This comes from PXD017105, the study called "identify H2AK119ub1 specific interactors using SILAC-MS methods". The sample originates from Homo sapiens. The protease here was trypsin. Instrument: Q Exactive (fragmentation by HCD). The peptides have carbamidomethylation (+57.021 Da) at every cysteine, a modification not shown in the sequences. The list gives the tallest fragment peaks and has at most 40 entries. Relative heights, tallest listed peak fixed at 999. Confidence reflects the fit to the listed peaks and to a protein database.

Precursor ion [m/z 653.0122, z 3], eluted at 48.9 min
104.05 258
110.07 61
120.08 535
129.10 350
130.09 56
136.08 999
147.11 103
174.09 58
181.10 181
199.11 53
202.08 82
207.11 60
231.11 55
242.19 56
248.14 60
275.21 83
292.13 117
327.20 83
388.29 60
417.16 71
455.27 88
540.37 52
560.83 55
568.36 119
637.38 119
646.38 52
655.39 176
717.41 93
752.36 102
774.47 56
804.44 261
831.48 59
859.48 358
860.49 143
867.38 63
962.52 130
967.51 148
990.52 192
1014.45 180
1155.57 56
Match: RLQGISFGMYSAEELKK
How sure: 99%
Theoretical neutral mass: 1956.0139 Da | Share of listed intensity explained: 77% | From protein: DNA-directed RNA polymerase I subunit RPA1 (POLR1A, O95602) | Precursor neutral mass: 1956.015 Da | Residues the ladder does not order: R1-G4
Fragment assignments:
y1+: 147.11
y2+: 275.21
y3+: 388.29
y5+: 646.38
y6+: 717.41
y7+: 804.44
y8+: 967.51
y10+: 1155.57
b4+: 455.27
b5+: 568.36
b6+: 655.39
b8+: 859.48
b9+: 990.52
y1-H2O+: 129.10
y1-NH3+: 130.09
b6-H2O+: 637.38
a8+: 831.48
a9+: 962.52
internal-LK: 242.19
internal-SFG: 292.13
internal-SAEE: 417.16
imm. M: 104.05
imm. F: 120.08
imm. Y: 136.08